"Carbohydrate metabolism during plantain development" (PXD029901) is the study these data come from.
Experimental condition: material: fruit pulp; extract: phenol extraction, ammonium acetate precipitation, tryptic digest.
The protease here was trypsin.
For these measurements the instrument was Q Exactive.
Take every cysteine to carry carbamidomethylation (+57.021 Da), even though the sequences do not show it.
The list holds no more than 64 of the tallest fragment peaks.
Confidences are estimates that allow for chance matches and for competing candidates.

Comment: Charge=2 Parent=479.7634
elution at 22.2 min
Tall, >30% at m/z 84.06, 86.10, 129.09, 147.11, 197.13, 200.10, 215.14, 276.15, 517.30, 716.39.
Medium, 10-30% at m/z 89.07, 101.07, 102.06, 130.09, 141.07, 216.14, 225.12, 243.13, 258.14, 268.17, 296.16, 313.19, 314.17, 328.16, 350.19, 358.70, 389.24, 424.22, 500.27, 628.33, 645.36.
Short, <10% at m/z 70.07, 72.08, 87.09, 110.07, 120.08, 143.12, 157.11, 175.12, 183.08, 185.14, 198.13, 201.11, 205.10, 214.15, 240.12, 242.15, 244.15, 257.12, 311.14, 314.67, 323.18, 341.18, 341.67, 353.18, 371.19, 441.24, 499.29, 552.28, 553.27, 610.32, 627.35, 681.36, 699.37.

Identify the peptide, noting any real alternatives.
ELAQQIEK
Conf.: high, 99%

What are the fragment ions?
86.10 -> imm. L/I, 102.06 -> a1, 130.09 -> y1-NH3, 147.11 -> y1, 200.10 -> int AQ, 214.15 -> int QI-CO, 215.14 -> a2, 225.12 -> b2-H2O, 242.15 -> int QI, 243.13 -> b2, 257.12 -> int QQ, 258.14 -> y2-H2O, 276.15 -> y2, 296.16 -> b3-H2O, 313.19 -> int LAQ, 314.67 -> y5-NH3^2+, 323.18 -> y5^2+, 328.16 -> int AQQ, 350.19 -> y6-NH3^2+, 353.18 -> int QIE-H2O, 358.70 -> y6^2+, 371.19 -> int QIE, 389.24 -> y3, 424.22 -> b4-H2O, 441.24 -> int LAQQ, 499.29 -> y4-H2O, 500.27 -> y4-NH3, 517.30 -> y4, 552.28 -> b5-H2O, 627.35 -> y5-H2O, 628.33 -> y5-NH3, 645.36 -> y5, 699.37 -> y6-NH3, 716.39 -> y6